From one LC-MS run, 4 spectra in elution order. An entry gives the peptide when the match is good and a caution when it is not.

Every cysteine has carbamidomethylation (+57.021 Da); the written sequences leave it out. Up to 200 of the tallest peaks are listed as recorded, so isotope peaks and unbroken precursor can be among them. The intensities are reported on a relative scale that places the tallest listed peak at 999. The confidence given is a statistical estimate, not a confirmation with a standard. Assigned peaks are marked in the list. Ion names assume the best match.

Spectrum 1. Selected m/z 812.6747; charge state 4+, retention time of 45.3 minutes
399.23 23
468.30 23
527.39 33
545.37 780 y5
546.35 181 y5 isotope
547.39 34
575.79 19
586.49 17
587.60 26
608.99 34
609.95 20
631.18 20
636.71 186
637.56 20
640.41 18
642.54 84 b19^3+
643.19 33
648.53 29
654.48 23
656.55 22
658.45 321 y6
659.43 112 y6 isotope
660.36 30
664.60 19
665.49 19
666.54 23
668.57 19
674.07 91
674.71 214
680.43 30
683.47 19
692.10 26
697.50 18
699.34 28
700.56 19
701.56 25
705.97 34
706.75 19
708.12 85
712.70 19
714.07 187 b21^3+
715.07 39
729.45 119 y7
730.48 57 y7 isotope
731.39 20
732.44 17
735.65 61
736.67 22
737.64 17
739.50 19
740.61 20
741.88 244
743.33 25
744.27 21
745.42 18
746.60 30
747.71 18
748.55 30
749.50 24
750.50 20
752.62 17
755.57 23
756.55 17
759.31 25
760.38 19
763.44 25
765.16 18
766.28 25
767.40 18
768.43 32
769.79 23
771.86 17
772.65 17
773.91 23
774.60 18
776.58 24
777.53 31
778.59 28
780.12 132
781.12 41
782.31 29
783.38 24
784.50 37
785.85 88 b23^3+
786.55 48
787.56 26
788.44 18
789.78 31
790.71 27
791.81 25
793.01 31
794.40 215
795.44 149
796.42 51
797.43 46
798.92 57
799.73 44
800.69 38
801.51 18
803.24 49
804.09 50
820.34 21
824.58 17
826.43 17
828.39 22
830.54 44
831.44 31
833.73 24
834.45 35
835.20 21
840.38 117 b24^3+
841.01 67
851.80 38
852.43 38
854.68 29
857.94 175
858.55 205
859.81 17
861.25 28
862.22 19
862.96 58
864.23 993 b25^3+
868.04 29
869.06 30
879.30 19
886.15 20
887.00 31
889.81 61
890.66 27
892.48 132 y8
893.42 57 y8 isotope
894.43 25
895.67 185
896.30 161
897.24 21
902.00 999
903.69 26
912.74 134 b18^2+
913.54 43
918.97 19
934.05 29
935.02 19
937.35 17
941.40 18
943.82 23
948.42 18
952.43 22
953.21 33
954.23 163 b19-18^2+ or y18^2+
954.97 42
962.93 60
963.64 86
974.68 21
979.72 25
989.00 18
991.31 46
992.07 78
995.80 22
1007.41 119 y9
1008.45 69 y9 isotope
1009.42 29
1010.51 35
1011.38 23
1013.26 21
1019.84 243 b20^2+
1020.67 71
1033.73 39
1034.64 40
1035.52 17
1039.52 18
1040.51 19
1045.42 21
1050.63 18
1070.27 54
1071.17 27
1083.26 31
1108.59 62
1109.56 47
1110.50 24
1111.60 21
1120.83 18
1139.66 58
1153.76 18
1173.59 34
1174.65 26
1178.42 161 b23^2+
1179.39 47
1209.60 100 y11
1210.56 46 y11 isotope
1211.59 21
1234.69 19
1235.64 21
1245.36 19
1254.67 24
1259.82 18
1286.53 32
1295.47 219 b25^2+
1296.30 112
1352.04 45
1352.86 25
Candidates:
  TGTLKDGKPVQLTAGQEVTITTDYALPGDEK isolated at M+1 | 98%

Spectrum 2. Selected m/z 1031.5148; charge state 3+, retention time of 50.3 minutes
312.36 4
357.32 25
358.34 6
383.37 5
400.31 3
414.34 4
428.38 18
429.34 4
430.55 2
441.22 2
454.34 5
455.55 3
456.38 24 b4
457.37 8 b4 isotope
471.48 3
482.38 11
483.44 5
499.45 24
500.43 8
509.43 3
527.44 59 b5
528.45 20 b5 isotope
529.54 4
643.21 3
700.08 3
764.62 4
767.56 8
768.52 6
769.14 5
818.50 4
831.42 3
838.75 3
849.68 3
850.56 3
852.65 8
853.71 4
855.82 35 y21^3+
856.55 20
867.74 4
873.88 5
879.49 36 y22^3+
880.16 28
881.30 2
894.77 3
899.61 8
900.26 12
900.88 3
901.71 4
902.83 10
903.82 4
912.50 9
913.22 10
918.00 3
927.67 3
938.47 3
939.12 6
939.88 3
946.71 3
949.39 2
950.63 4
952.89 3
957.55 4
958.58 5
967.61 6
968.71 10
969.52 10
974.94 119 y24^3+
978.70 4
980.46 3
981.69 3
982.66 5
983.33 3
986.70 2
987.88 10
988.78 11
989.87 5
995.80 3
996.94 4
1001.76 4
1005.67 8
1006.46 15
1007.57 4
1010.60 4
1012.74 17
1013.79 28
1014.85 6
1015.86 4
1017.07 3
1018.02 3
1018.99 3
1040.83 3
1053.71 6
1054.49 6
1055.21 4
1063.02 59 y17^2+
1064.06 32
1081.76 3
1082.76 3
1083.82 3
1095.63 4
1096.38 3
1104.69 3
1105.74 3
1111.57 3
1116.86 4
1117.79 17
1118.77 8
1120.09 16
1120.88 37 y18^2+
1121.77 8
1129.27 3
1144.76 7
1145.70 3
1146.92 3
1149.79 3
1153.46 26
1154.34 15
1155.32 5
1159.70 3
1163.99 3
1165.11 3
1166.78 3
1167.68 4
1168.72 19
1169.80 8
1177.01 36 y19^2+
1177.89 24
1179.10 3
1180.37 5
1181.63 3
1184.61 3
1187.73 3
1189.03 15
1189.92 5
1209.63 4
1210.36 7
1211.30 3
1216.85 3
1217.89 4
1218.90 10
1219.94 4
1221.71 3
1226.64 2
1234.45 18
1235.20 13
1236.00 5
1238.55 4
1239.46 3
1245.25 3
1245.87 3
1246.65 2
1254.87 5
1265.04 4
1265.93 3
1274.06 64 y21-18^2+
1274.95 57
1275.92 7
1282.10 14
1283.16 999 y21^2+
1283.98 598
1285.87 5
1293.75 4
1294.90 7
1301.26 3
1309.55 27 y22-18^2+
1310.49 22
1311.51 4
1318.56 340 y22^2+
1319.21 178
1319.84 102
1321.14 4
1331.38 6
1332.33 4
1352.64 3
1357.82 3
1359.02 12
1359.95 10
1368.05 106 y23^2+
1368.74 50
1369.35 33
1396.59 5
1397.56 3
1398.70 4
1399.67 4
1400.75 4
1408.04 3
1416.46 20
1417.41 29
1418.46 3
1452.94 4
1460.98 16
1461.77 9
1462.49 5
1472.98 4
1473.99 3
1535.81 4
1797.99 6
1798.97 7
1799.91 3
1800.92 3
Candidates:
  GIWVAPDIDNPDYVHDDKLYN[+0.9840]FKDLK isolated at M+1 | 55%
  GIWVAPDIDN[+0.9840]PDYVHDDKLYNFKDLK isolated at M+1 | 35%

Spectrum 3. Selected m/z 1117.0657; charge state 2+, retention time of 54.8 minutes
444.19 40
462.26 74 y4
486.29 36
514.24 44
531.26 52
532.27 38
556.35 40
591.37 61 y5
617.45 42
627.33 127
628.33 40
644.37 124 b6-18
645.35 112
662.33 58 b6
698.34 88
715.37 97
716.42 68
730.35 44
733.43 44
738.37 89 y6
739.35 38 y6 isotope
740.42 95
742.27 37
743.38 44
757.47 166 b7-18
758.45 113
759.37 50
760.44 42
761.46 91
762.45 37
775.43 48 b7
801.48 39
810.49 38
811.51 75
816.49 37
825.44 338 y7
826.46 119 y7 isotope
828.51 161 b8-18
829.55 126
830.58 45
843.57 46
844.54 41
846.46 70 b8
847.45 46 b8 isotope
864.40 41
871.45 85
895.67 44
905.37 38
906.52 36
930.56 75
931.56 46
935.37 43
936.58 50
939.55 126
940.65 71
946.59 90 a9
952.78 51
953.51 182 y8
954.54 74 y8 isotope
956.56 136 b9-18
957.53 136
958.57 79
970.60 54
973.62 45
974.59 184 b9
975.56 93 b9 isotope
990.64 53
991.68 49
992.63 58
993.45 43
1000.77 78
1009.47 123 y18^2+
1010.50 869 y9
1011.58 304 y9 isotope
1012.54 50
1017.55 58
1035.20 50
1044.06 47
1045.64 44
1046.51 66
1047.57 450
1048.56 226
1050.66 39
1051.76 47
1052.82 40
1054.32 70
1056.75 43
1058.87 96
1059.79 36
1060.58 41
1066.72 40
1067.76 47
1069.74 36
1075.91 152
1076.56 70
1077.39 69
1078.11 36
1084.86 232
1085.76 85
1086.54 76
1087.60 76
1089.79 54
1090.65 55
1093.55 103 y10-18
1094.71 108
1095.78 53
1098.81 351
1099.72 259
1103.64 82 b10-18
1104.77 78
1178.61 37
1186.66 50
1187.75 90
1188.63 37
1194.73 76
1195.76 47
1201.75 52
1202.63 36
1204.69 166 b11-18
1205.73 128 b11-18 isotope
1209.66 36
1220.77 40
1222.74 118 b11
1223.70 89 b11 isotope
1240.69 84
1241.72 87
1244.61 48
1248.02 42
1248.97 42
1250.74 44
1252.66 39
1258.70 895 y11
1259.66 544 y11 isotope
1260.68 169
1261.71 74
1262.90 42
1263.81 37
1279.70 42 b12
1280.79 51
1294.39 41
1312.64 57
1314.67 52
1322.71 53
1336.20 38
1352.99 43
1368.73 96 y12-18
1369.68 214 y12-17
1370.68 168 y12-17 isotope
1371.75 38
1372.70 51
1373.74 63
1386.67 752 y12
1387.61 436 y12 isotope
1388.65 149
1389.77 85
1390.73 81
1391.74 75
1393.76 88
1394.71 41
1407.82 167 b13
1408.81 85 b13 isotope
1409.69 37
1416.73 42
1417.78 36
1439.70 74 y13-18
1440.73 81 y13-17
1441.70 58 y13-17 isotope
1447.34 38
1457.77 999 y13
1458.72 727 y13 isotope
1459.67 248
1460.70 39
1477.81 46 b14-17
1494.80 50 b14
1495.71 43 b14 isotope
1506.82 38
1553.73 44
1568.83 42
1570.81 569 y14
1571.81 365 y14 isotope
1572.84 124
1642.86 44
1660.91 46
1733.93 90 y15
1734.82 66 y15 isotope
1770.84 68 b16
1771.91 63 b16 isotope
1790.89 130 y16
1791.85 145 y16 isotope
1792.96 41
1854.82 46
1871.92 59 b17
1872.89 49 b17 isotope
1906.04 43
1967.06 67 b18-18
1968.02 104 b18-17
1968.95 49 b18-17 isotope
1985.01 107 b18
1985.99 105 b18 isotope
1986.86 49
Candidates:
  LTLNGYLAQFTGQSM[+15.9949]ETITK isolated at M+1 | 99%

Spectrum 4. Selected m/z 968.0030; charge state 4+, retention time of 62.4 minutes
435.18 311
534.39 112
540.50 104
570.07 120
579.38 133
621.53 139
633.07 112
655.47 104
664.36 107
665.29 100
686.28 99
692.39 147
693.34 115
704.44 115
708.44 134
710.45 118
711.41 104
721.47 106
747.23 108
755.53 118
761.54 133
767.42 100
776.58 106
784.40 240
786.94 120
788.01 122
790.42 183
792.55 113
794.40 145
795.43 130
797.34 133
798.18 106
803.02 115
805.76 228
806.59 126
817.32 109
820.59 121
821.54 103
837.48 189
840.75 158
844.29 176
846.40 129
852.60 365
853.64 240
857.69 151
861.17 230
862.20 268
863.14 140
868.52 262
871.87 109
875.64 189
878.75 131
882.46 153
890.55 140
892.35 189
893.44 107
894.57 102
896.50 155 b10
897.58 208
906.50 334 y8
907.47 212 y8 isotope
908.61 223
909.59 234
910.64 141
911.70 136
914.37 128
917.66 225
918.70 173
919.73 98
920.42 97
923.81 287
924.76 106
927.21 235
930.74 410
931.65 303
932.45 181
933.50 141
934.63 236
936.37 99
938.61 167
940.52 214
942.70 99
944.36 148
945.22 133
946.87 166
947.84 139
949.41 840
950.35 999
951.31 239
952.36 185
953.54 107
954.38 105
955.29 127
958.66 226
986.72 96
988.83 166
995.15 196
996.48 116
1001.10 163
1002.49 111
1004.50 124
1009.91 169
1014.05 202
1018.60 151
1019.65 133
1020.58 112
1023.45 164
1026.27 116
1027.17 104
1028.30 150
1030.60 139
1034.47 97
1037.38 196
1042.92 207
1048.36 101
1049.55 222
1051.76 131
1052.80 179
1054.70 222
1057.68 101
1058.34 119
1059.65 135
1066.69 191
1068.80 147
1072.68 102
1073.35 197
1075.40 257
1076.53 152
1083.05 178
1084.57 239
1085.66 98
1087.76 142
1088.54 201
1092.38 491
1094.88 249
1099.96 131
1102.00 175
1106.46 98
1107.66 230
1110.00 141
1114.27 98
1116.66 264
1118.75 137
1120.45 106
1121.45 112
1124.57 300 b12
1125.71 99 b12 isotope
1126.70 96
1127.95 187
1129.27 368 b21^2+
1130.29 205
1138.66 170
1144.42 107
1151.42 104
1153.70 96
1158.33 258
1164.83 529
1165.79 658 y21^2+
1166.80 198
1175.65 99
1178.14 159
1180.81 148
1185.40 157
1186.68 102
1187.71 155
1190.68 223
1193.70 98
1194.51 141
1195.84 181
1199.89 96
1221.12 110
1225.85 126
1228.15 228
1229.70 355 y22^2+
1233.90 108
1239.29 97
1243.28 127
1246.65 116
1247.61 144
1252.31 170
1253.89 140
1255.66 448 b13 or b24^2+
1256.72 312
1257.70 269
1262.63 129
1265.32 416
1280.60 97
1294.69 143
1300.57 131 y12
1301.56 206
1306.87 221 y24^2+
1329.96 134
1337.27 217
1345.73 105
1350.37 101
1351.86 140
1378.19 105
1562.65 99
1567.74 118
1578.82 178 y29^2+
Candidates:
  AGLVISGINAEVMPGQWEYQIGPVGPLALGDEVMLSR isolated at M+2 | 60%

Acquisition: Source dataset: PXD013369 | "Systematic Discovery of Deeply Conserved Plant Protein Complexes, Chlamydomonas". Sample: Chlamydomonas reinhardtii. Recorded for this sample: run type: fraction series; material: whole cells; fraction: 50. The protease used was trypsin. Ion dissociation was performed by CID. MS2 resolution: low (0.5 m/z tolerance).